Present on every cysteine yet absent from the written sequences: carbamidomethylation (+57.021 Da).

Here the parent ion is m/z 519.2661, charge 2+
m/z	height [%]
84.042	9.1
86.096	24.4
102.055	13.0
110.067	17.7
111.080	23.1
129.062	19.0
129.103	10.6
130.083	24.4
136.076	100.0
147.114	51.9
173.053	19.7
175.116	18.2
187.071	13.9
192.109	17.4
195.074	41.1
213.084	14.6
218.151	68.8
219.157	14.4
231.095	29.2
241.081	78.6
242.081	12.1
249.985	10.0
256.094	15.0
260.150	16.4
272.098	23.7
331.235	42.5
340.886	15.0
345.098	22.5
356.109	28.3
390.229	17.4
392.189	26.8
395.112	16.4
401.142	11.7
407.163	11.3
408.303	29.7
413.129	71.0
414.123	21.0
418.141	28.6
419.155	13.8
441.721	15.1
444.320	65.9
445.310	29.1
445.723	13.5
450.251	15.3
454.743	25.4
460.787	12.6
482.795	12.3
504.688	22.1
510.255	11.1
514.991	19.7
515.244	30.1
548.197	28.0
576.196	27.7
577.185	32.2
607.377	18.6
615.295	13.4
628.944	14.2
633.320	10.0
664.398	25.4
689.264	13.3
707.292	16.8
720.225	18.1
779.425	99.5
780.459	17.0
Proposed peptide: EEDGYIIAK
P(correct): 90%
Modified residues: none; Molecular formula: C46H72N10O17; Monoisotopic mass: 1036.5077 Da; Intensity explained: 50%; Backbone bonds with an ion: 8 of 8; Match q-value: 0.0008; Protein: Thioredoxin reductase (trxB, I3R3N7); Species: Haloferax mediterranei; Neutral mass: 1036.518 Da
Labelled peaks: 86.096 imm(L/I) | 102.055 a1 | 129.103 y1-H2O | 136.076 imm(Y) | 147.114 y1 | 218.151 y2 | 231.095 a2 | 241.081 b2-H2O | 242.081 b2-H2O 13C | 331.235 y3 | 356.109 b3-H2O | 413.129 b4-H2O | 444.320 y4 | 454.743 y8(2+) | 510.255 prec-H2O(2+) | 576.196 b5-H2O | 607.377 y5 | 664.398 y6 | 707.292 b6 | 779.425 y7

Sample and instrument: The sample comes from Haloferax mediterranei ATCC 33500. Proteins were digested with trypsin. How were the ions fragmented? By CID.